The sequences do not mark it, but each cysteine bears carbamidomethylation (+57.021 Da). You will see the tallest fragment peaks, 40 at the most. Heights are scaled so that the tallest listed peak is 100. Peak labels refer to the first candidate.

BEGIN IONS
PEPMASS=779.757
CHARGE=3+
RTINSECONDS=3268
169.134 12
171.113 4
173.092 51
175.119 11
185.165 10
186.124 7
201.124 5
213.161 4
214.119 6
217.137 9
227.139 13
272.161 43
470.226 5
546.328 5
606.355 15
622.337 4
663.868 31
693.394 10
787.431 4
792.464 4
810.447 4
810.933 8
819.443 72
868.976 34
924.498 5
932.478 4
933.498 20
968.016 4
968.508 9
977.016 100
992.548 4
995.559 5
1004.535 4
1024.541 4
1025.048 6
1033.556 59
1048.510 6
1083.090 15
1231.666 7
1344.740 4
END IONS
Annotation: [(171.113, "internal-AV"), (173.092, "b2"), (175.119, "y1"), (185.165, "internal-VI-CO"), (201.124, "internal-IS"), (213.161, "internal-VI"), (272.161, "b3"), (606.355, "y10++"), (663.868, "y11++"), (810.933, "y14-NH3++"), (819.443, "y14++"), (868.976, "y15++"), (924.498, "y16-H2O++"), (933.498, "y16++"), (968.016, "y17-H2O++"), (968.508, "y17-NH3++"), (977.016, "y17++"), (1025.048, "y18-NH3++"), (1033.556, "y18++"), (1083.090, "y19++")]
Peptide: TAVISEVPVDDRELAVLFHAR
P(correct): 90%
Calculated mass: 2336.2488 Da
Intensity explained: 81%
Bonds covered: 9 of 20
Protein: Band 7 domain-containing protein (FRAAL0512, Q0RTB4)
Organism: Frankia alni
Measured neutral mass: 2336.249 Da
Apparently also in the isolation window: LMDTETLSKDDVAEVFATVQK (3+), giving y5 546.328, y6 693.394, y7 792.464, y9 992.548

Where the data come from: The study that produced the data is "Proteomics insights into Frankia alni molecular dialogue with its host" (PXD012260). Taxonomy: Frankia alni ACN14a. Sample details: strain: ACN14a. The digesting enzyme was trypsin. Acquisition was done on Q Exactive.